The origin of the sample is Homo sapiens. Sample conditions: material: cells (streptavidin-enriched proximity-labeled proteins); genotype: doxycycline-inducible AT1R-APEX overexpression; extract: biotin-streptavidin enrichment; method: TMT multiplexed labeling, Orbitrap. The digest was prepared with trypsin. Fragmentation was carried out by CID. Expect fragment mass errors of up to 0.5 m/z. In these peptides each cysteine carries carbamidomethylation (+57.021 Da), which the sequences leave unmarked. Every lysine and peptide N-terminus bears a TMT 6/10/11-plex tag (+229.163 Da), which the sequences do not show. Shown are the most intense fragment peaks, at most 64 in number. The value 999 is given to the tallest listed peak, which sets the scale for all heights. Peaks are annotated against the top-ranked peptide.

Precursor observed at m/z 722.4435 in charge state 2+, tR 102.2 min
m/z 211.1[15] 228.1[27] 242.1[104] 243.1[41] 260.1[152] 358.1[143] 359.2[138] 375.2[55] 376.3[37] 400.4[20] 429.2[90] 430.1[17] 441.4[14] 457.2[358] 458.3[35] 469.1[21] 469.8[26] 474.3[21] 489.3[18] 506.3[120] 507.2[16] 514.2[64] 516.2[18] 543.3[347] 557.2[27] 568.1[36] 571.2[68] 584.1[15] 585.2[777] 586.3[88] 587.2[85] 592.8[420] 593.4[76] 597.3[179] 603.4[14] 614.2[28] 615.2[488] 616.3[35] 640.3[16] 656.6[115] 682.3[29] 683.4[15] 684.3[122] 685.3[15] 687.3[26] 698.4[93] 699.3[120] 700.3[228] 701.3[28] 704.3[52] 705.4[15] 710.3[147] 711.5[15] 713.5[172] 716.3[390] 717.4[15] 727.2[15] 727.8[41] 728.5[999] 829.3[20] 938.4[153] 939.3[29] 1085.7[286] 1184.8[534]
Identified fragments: y(2) 260.1 | y(4) 506.3 | y(6) 716.3 | b(2) 400.4 | b(3) 514.2 | b(4) 615.2 | b(5) 728.5 | b(7) 938.4 | b(8) 1085.7 | b(9) 1184.8 | y(2)-H2O 242.1 | y(6)-H2O 698.4 | y(6)-NH3 699.3 | b(4)-H2O 597.3 | b(5)-H2O 710.3 | p-H2O++ 713.5 | y(4) isotope 507.2 | b(4) isotope 616.3 | y(6) isotope 717.4 | b(7) isotope 939.3
Peptide call: GLNTIPLFVQL (99%)
Mods: only the fixed ones
Elemental formula: C66[13C]4H115N14[15N]O17
Precursor error: +1.7 ppm
Matched intensity: 52%
Cleavages seen: 7 of 10
Organism: Homo sapiens
Specificity: one end was not made by the enzyme
Order taken from the database: G1-L2, P6-L7, Q10-L11